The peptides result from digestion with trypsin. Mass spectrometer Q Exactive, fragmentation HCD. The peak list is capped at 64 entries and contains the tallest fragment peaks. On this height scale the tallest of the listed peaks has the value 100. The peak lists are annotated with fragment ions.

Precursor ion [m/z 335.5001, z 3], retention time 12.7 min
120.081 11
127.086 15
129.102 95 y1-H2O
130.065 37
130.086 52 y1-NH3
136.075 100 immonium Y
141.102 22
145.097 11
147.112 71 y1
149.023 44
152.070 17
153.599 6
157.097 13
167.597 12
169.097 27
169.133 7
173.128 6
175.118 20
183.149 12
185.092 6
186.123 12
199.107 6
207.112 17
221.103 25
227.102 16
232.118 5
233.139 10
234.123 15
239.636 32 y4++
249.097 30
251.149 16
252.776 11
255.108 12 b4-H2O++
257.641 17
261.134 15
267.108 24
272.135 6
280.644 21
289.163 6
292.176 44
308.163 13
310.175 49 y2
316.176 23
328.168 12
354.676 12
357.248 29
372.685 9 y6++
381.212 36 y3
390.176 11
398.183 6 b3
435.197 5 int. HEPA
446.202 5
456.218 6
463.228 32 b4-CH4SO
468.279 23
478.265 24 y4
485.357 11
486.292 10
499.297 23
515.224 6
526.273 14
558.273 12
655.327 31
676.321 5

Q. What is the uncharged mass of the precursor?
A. From (m/z − 1.00728) × 3 we get 1003.478 Da.

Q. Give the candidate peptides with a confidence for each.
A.
  M(ox)IHEPAYK, probability 0.99